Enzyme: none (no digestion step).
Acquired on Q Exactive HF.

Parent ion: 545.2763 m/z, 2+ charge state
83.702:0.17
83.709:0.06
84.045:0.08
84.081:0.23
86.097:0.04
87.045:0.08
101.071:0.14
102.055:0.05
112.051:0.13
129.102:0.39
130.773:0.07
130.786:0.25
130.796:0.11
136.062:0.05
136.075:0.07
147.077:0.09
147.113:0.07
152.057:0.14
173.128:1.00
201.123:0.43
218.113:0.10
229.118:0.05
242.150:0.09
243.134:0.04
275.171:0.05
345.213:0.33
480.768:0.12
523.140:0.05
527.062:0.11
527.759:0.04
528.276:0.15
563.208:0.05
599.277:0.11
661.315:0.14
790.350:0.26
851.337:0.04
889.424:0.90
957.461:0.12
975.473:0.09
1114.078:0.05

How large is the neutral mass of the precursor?
Result 1088.538 Da; calc: (m/z − 1.00728) × 2.

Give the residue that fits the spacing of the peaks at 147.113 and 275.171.
The peaks are 128.058 apart, matching glutamine (Q) with residue mass 128.059.

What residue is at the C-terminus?
Lysine, K.

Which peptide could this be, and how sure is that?
* TVVEEQEQK [almost certain]

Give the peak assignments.
immonium E-H2O (84.045) | immonium K-NH3 (84.081) | immonium Q (101.071) | immonium E (102.055) | y1-H2O (129.102) | y1 (147.113) | a2 (173.128) | b2 (201.123) | int(VE) (229.118) | y2 (275.171) | y5 (661.315) | y6 (790.350) | y7 (889.424)